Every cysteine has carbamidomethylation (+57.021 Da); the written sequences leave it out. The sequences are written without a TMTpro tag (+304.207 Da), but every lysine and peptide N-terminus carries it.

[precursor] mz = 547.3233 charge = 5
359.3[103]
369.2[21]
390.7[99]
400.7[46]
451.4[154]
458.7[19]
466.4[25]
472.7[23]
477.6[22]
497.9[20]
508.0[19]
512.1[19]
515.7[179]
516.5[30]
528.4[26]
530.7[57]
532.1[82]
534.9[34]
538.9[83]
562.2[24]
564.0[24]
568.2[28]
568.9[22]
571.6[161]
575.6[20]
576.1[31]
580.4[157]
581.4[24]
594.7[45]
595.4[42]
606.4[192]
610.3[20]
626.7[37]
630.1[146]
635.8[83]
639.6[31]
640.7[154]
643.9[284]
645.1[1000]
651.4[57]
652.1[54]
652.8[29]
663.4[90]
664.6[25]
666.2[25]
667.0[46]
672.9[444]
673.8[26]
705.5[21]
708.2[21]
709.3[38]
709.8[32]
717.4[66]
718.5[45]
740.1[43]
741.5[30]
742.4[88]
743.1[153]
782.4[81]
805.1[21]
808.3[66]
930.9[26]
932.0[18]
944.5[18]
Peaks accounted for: 451.4 (y1 +K), 580.4 (y2 +E), 717.4 (y3 +H), 359.3 (y3++), 515.7 (y6++ +NAQ), 782.4 (y11++), 606.4 (b8+++), 630.1 (b9+++ +A), 672.9 (b10+++ +Q), 581.4 (y2 isotope)
Peptide: KKPYDSANAQHEK (prob. 90%)
Mass error: +1.4 ppm
Matched intensity: 30%
Bond coverage: 7 of 12
Source protein: ELMO domain-containing protein 2 (Elmod2, Q8BGF6)
Precursor neutral mass: 2731.580 Da
Residues whose order the peaks leave open: K1-K2, P3-A7

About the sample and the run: The biological material was derived from Mus musculus. Sample conditions: material: retina; mixed conditions: nine mouse strains at 4, 12 and 18 months, both sexes, plus pooled carrier channel. enzyme=trypsin. Fragmentation was carried out by CID, with Orbitrap Eclipse as the instrument. The fragment scans are low resolution (about ±0.5 m/z).